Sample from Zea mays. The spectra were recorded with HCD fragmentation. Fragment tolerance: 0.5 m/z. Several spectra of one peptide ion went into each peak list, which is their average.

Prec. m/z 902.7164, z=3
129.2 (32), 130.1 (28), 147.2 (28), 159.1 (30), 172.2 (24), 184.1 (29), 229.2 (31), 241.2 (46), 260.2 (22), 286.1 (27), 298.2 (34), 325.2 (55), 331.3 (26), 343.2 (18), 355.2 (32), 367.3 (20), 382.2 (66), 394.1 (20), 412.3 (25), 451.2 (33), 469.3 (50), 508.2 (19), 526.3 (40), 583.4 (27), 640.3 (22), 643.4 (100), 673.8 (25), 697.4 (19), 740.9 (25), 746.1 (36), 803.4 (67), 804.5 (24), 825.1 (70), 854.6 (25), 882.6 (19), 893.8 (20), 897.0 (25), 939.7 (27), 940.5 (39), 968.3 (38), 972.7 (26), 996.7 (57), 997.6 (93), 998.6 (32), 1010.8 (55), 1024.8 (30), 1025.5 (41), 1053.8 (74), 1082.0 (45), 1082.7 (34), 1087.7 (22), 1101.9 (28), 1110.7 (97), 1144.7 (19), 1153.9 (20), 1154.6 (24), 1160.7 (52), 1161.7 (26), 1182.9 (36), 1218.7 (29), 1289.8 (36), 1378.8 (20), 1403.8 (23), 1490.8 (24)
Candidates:
1. GGGGGGGSGGGGGGNDGTSGWYGHC[Carbamidomethyl]PTNALK (very high, 99%)
Chemical formula: C109H160N38O42S | Calculated monoisotopic mass: 2705.1273 Da
Labelled peaks: 129.2 -> y1-H2O, 147.2 -> y1, 159.1 -> imm W, 172.2 -> b3, 229.2 -> b4, 260.2 -> y2, 286.1 -> b5, 325.2 -> b6-H2O, 331.3 -> y3, 343.2 -> b6, 382.2 -> b7-H2O, 469.3 -> b8-H2O, 526.3 -> b9-H2O, 640.3 -> b11-H2O, 643.4 -> y6, 740.9 -> y23^3, 746.1 -> y13^2, 803.4 -> y7, 804.5 -> y7 M+1, 825.1 -> y15^2, 882.6 -> y16^2, 897.0 -> precursor-H2O^3, 939.7 -> y17^2, 940.5 -> y8, 968.3 -> y18^2, 996.7 -> y19^2, 997.6 -> y9, 998.6 -> y9 M+1, 1024.8 -> y20^2, 1053.8 -> y21^2, 1082.0 -> y22^2, 1110.7 -> y23^2, 1153.9 -> y24^2, 1160.7 -> y10, 1161.7 -> y10 M+1, 1182.9 -> y25^2, 1403.8 -> y12, 1490.8 -> y13